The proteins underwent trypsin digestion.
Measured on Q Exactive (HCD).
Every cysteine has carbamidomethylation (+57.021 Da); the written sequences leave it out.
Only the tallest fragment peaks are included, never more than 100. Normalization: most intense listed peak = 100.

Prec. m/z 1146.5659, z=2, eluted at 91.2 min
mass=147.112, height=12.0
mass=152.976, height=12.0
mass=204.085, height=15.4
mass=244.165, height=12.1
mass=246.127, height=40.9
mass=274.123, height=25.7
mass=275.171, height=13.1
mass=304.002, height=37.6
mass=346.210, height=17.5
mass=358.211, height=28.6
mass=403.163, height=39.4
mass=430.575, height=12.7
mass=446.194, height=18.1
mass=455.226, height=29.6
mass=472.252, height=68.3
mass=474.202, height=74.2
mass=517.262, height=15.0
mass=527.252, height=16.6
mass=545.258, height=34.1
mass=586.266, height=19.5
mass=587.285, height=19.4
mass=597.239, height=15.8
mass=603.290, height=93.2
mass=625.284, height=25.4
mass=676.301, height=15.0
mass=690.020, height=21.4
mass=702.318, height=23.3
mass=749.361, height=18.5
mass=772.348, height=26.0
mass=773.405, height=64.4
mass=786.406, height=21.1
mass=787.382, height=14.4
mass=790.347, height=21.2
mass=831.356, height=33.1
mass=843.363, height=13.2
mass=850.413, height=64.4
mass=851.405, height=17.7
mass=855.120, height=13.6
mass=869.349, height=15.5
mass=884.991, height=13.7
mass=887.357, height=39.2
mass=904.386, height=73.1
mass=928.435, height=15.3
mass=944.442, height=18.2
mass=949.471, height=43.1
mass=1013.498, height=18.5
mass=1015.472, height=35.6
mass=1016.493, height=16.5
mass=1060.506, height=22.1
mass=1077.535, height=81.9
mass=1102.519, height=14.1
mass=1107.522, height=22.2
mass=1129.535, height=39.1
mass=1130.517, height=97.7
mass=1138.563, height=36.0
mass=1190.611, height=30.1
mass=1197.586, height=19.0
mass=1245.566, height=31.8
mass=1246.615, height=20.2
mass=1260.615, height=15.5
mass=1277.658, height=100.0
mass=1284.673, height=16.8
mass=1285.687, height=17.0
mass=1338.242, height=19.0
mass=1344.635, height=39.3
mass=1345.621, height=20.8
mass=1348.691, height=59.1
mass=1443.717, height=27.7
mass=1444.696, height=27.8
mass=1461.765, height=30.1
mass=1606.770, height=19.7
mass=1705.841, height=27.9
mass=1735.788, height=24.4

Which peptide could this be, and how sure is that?
CIEALDELASLQVTM[Oxidation]QQAQK, 99%

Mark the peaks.
147.112: y1 | 246.127: a2 | 274.123: b2 | 275.171: y2 | 346.210: y3 | 403.163: b3 | 474.202: b4 | 587.285: b5 | 702.318: b6 | 749.361: y6 | 786.406: y7-CH4SO | 831.356: b7 | 850.413: y7 | 944.442: b8 | 949.471: y8 | 1015.472: b9 | 1060.506: y9-NH3 | 1077.535: y9 | 1102.519: b10 | 1190.611: y10 | 1197.586: b11-H2O | 1260.615: y11-NH3 | 1277.658: y11 | 1348.691: y12 | 1461.765: y13 | 1705.841: y15

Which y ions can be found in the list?
y1, y2, y3, y6, y7, y8, y9, y10, y11, y12, y13 and y15.

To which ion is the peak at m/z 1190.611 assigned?
m/z: 1190.611 | Ion: y10 | Description: the last 10 residues (LQVTMQQAQK), charge 1+

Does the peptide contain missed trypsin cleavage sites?
The peptide contains none.

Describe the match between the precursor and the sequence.
theoretical_mz=1146.5641; error=+1.5 ppm.